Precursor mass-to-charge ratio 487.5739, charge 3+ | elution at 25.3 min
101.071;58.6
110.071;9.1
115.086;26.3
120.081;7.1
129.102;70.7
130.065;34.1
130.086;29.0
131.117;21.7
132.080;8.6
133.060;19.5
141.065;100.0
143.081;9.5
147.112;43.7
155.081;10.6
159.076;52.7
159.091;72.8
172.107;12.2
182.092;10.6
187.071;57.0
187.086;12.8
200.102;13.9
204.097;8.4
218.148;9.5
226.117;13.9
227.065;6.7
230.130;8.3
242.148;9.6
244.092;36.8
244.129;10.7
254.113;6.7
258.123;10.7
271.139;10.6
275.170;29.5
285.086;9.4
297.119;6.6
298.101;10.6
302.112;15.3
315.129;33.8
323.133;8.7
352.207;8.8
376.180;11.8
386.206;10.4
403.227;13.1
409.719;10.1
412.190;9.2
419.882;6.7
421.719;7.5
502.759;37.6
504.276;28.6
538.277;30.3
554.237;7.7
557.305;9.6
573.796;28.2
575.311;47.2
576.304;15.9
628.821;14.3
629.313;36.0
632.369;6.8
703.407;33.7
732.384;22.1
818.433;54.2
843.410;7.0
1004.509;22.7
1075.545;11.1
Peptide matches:
* ADQAAWDKATQGAK: 0.99
Precursor mass error: -3.9 ppm | Explained intensity: 71% | Bonds covered: 12 of 13 | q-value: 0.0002 | Protein: Osmotically inducible, stress-inducible membrane protein (osmC, A0A0K2GCW1) | Protein positions: 107-120 | Taxon: Nitrospira moscoviensis | Observed mass: 1459.700 Da
Marked peaks: 159.091 imm(W) | 129.102 y1-H2O | 101.071 imm(Q) | 187.071 b2 | 818.433 y8 | 159.076 a2 | 575.311 y6 | 147.112 y1 | 502.759 y9²⁺ | 244.092 DQ internal | 629.313 y12-NH3²⁺ | 315.129 b3 | 703.407 y7 | 538.277 y10²⁺ | 275.170 y3 | 130.086 y1-NH3 | 504.276 y5 | 573.796 y11²⁺ | 115.086 AA-CO internal | 1004.509 y9 | 302.112 WD internal | 628.821 y12-H2O²⁺ | 200.102 QA internal | 403.227 y4 | 172.107 QA-CO internal | 1075.545 y10 | 244.129 y5-NH3²⁺ | 258.123 AW internal | 298.101 b3-NH3 | 271.139 QAA internal | 409.719 y8²⁺ | 557.305 y6-H2O | 218.148 y2 | 143.081 AA internal | 352.207 y7²⁺ | 297.119 b3-H2O

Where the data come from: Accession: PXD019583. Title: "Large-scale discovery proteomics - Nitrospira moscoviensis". Taxon: Nitrospira moscoviensis. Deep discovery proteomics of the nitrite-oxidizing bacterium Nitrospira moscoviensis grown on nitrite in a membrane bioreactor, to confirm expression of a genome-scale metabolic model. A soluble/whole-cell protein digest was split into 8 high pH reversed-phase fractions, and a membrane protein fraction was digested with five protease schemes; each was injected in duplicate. Recorded for this sample: run type: fraction series; strain: M-1; genome: NZ_CP011801.1; material: cells; medium: NOB mineral salts medium with nitrite; setting: membrane bioreactor, steady state; extract: soluble protein fraction, high pH reversed-phase fractionated; fraction: high pH fraction 3. The proteins underwent trypsin digestion. Acquired on Q Exactive.